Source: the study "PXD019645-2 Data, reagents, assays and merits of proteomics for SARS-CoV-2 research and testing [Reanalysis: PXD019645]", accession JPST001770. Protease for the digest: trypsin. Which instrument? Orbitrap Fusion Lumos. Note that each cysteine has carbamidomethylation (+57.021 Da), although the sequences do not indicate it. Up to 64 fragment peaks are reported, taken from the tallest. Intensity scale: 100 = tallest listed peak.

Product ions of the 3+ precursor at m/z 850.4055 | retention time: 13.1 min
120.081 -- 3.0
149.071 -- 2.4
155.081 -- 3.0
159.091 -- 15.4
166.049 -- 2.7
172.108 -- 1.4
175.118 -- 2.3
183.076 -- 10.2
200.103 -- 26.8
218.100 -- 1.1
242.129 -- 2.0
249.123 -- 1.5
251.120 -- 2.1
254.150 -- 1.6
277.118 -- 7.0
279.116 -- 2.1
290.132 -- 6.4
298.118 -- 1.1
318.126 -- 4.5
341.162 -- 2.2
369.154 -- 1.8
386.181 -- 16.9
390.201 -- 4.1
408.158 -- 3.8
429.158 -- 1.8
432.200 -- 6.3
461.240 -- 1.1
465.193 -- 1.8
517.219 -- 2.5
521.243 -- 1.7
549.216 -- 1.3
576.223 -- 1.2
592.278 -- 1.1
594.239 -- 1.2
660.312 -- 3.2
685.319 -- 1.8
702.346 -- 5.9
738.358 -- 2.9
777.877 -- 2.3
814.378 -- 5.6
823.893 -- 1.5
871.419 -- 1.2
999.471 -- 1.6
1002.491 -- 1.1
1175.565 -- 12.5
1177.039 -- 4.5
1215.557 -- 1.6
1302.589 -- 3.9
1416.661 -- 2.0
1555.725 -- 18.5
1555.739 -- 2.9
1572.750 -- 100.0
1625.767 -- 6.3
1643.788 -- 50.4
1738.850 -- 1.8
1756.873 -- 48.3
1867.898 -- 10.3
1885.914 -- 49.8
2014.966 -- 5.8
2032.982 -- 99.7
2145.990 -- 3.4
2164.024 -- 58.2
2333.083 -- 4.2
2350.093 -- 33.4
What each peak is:
y14 1572.75
y18 2032.98
y19 2164.02
y15 1643.79
y17 1885.91
y16 1756.87
y20 2350.09
b2 200.10
y14-NH3 1555.73
b3 386.18
immonium W 159.09
y20 2+ 1175.57
y17-H2O 1867.90
b2-NH3 183.08
internal-FE 277.12
internal-WM-CO 290.13
y15-H2O 1625.77
y3 432.20
y5 702.35
y18-H2O 2014.97
internal-WM 318.13
y20-NH3 2333.08
internal-FEL 390.20
y11-NH3 1302.59
internal-MFE 408.16
y11 2+ 660.31
internal-PG 155.08
immonium F 120.08
y13 2+ 738.36
b4 517.22
y14-H2O 2+ 777.88
y1 175.12
internal-MF 279.12
internal-MF-CO 251.12
y16-H2O 1738.85
b3-NH3 369.15
internal-WMF 465.19
y5-NH3 685.32
y8-NH3 2+ 521.24
y10-NH3 1215.56
internal-PGV 254.15
internal-FE-CO 249.12
a2 172.11
internal-WMFE 594.24
internal-FELA 461.24
Candidates, best first:
* AQWMFELAPGVSSSNLENRPCR 0.99
Mods: only the fixed ones
Molecular formula: C109H169N33O34S2
Error: -0.2 ppm
Bond coverage: 12 of 21
Observed mass: 2548.195 Da
Order not shown by the fragments: A1-Q2, G10-V11, S12-E17, N18-R19, P20-C21